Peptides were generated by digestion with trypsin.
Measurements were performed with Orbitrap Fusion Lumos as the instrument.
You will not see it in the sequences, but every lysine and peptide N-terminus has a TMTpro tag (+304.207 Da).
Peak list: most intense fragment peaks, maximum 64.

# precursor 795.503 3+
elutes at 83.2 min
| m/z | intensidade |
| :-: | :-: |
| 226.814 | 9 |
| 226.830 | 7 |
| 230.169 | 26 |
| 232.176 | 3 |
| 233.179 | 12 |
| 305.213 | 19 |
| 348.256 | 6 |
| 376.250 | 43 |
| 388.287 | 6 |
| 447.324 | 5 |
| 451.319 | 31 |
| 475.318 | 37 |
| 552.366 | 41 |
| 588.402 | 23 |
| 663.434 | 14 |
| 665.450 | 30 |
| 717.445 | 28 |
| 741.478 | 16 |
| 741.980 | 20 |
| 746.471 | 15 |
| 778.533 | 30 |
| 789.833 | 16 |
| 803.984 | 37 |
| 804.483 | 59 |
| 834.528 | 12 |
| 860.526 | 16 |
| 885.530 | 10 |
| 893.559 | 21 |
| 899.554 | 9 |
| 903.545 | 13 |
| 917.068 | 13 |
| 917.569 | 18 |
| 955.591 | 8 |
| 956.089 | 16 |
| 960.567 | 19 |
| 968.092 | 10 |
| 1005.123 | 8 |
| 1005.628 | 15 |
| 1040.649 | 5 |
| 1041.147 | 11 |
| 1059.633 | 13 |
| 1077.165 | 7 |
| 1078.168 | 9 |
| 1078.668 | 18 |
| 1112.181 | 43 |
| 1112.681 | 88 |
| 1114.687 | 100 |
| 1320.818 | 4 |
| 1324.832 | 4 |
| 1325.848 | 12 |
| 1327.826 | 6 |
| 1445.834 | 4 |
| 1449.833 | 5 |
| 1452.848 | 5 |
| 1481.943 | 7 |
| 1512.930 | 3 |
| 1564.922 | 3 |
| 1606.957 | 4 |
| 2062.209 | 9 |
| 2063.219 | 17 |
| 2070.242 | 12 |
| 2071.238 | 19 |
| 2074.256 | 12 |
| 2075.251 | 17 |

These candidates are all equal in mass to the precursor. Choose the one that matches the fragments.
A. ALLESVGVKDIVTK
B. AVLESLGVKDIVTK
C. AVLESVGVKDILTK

C. Counting the matched b and y ions gives 6 for A, 12 for B and 25 for C.

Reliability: confident, 99%
Ions assigned: 305.21 -> tag ion | 348.26 -> a1 | 376.25 -> b1 | 447.32 -> a2 | 451.32 -> y1 | 475.32 -> b2 | 552.37 -> y2 | 588.40 -> b3 | 663.43 -> y6 2+ | 665.45 -> y3 | 717.45 -> b4 | 741.48 -> y8 2+ | 741.98 -> y8 2+ iso1 | 746.47 -> b9 2+ | 778.53 -> y4 | 789.83 -> parent-NH3 3+ | 803.98 -> b10 2+ | 804.48 -> b5 | 834.53 -> y10 2+ | 860.53 -> b11 2+ | 885.53 -> b6-H2O | 893.56 -> y5 | 903.55 -> b6 | 917.07 -> b12 2+ | 917.57 -> b12 2+ iso1 | 955.59 -> y12 2+ | 956.09 -> y12 2+ iso1 | 960.57 -> b7 | 1005.12 -> y13 2+ | 1005.63 -> y13 2+ iso1 | 1059.63 -> b8 | 1325.85 -> y6 | 1481.94 -> y8 | 1606.96 -> b10